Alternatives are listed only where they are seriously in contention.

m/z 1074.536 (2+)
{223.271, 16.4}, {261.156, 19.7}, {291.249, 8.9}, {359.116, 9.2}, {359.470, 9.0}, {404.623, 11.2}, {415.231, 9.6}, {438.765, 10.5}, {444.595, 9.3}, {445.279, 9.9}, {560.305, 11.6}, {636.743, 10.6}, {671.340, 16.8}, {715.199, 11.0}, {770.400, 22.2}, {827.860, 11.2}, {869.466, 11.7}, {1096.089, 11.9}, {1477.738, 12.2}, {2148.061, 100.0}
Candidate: KANEDIVVASVEAMMDAINK [90%]
Mods: none | Elemental formula: C90H154N24O32S2 | Share of listed intensity explained: 61% | Bond coverage: 6 of 19 | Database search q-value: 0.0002 | Source protein: 2-isopropylmalate synthase (leuA, A0A060HHN8) | Species: Nitrososphaera viennensis | Precursor neutral mass: 2147.057 Da
Annotation:
mz,ion
261.156,y2
445.279,y4
560.305,y5
1477.738,y14
671.340,b6
770.400,b7
869.466,b8
2148.061,precursor

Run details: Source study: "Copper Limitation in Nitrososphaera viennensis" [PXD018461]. Sampled organism(s): Nitrososphaera viennensis EN76. Sample details: strain: EN76; material: cells; treatment: copper limitation (TETA chelator); time: 13 days; extract: TRIzol protein extract. Digestion protease: trypsin. The instrument in this experiment was Q Exactive Plus. Processing: isotope clusters collapsed and converted to charge 1; other peaks left as measured.